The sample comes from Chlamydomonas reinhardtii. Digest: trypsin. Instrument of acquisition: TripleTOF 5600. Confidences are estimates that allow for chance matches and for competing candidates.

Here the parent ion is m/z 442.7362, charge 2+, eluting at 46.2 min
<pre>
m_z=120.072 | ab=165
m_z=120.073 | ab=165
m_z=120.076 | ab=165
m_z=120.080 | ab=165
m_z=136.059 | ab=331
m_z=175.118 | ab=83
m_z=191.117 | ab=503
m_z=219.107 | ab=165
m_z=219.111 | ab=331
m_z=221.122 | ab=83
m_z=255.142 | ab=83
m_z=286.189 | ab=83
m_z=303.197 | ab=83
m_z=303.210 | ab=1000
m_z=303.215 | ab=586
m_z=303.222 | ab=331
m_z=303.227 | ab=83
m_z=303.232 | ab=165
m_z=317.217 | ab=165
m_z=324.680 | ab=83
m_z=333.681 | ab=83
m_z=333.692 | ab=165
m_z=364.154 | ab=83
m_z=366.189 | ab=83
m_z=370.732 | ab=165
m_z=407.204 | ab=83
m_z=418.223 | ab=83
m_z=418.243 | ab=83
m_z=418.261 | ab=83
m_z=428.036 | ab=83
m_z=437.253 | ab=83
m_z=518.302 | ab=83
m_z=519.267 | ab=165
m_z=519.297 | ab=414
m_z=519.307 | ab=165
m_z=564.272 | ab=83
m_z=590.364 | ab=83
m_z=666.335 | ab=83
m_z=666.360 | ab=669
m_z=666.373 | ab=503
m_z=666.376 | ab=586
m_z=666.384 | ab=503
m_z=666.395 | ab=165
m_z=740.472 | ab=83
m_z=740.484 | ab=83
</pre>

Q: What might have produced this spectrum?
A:
  AFFTDKR: 98%

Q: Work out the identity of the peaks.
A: 175.118 (y1); 303.215 (y2); 418.243 (y3); 519.297 (y4); 666.360 (y5); 333.681 (y5²⁺); 219.111 (b2); 286.189 (y2-NH3); 324.680 (y5-H2O²⁺); 191.117 (a2); 364.154 (internal FTD); 120.080 (imm. F)

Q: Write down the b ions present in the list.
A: b2.

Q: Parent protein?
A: Uncharacterized protein (CHLRE_07g349200v5, A0A2K3DL49), residues 35 to 41.